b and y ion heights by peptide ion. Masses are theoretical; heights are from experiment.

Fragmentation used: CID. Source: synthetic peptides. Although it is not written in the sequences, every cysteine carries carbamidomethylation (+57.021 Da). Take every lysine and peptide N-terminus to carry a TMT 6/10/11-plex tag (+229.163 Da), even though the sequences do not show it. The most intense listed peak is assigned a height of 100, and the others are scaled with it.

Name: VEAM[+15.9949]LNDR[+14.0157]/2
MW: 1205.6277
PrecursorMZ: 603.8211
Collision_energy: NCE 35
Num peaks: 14
189.135 58 y1
304.162 18 y2
329.239 21 b1
418.204 2 y3
458.281 37 b2
529.318 19 b3
531.289 8 y4
676.354 18 b4
678.324 6 y5
749.361 24 y6
789.438 11 b5
878.404 23 y7
903.481 26 b6
1018.508 100 b7

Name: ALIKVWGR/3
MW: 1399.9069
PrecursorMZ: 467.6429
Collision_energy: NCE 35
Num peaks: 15
175.119 19 y1
232.140 4 y2
301.207 12 b1
414.291 14 b2
418.220 9 y3
437.777 12 y5++
442.820 94 b4++
492.355 100 b5++
494.319 13 y6++
517.288 7 y4
527.375 10 b3
550.861 34 y7++
585.394 71 b6++
613.905 72 b7++
1100.714 2 y7

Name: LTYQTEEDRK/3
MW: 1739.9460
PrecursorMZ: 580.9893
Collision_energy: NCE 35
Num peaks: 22
188.642 4 y1++
266.692 100 y2++
324.206 49 y3++
343.254 18 b1
376.276 58 y1
388.727 51 y4++
444.302 22 b2
453.248 9 y5++
503.772 7 y6++
532.377 20 y2
607.365 22 b3
647.404 4 y3
649.333 20 y8++
683.346 29 b9++
699.857 73 y9++
735.424 27 b4
776.446 7 y4
836.472 11 b5
965.514 20 b6
1006.537 4 y6
1094.557 20 b7
1209.584 29 b8

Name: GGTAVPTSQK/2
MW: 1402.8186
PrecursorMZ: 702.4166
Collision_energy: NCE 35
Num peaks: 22
287.192 2 b1
344.213 5 b2
376.276 24 y1
395.237 2 y5++
445.261 10 b3
480.290 3 y7++
504.334 5 y2
516.298 37 b4
530.814 10 y8++
559.324 3 y9++
591.366 9 y3
615.366 74 b5
692.414 79 y4
712.419 3 b6
789.467 100 y5
813.467 5 b7
888.535 12 y6
900.499 4 b8
959.572 11 y7
1028.557 9 b9
1060.620 3 y8
1117.641 3 y9

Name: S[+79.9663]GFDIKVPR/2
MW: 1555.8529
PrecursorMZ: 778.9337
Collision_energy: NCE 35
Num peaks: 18
272.172 12 y2
371.240 6 y3
397.169 15 b1
421.295 8 y5++
478.808 1 y6++
580.853 18 y8++
601.258 4 b3
643.352 13 b7++
691.878 4 b8++
716.285 88 b4
728.498 18 y4
829.369 6 b5
841.582 100 y5
956.609 6 y6
1103.677 3 y7
1160.699 34 y8
1186.627 4 b6
1285.696 28 b7

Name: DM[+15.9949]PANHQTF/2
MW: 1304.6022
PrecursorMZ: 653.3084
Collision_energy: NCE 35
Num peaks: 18
267.134 2 y2
345.197 13 b1
359.169 3 y6++
395.193 5 y3
456.216 17 b6++
481.213 2 y8++
492.233 6 b2
520.245 100 b7++
532.251 8 y4
570.769 66 b8++
589.285 5 b3
646.294 5 y5
660.322 3 b4
774.365 13 b5
814.384 5 y7
911.424 23 b6
961.420 6 y8
1039.483 1 b7

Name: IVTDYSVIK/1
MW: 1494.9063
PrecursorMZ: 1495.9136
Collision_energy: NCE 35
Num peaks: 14
442.323 4 b2
489.360 14 y2
543.370 5 b3
588.428 9 y3
658.397 62 b4
675.460 15 y4
821.461 30 b5
838.524 79 y5
908.493 49 b6
953.551 10 y6
1007.561 66 b7
1054.598 23 y7
1120.645 100 b8
1153.667 28 y8